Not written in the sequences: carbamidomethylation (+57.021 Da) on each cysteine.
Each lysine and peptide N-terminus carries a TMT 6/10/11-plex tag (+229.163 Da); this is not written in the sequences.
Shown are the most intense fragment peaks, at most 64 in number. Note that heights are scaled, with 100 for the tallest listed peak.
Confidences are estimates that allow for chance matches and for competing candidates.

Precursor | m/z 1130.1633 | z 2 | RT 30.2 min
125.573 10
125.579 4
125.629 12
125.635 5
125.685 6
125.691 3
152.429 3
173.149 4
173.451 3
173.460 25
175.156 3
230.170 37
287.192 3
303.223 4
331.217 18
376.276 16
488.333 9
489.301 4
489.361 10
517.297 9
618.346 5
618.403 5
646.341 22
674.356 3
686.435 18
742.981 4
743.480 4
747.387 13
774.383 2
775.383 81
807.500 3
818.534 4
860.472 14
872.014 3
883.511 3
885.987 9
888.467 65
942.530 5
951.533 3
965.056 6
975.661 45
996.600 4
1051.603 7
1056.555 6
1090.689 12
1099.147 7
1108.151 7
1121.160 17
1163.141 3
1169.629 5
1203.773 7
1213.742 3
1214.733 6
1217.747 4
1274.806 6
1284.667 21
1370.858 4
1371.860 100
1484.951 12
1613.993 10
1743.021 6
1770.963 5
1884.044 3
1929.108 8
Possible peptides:
1. TWEEIPALDKELK (very high, 99%)
Mods: only the fixed ones | Calculated mass: 2258.3131 Da | Matched intensity: 80% | Cleavages seen: 12 of 12 | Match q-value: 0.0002 | Source protein: Maltose/maltodextrin-binding periplasmic protein (malE, P0AEX9) | Residues: 154-166 | Taxon: Escherichia coli | Observed mass: 2258.312 Da | Residues the ladder does not order: none
Labelled peaks: 230.170 [intact tag], 303.223 [a(1)], 331.217 [b(1)], 376.276 [y(1)], 489.301 [a(2)], 489.361 [y(2)], 517.297 [b(2)], 618.346 [a(3)], 618.403 [y(3)], 646.341 [b(3)], 686.435 [y(8)^2+], 742.981 [y(9)^2+], 743.480 [y(9)^2+ M+1], 747.387 [a(4)], 775.383 [b(4)], 807.500 [y(10)^2+], 860.472 [a(5)], 872.014 [y(11)^2+], 883.511 [internal PALDKE], 885.987 [b(11)^2+], 888.467 [b(5)], 942.530 [b(12)^2+], 965.056 [y(12)^2+], 975.661 [y(4)], 1056.555 [b(7)], 1090.689 [y(5)], 1121.160 [precursor-H2O^2+], 1203.773 [y(6)], 1274.806 [y(7)], 1284.667 [b(9)], 1371.860 [y(8)], 1484.951 [y(9)], 1613.993 [y(10)], 1743.021 [y(11)], 1770.963 [b(11)], 1884.044 [b(12)], 1929.108 [y(12)]

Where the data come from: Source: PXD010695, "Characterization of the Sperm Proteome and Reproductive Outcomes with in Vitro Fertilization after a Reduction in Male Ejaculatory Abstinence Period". The specimen is from Homo sapiens. Sample details: material: sperm from semen; clinical group: normal. Digestion: trypsin. The measurements used Orbitrap Fusion as the mass spectrometer and HCD for fragmentation.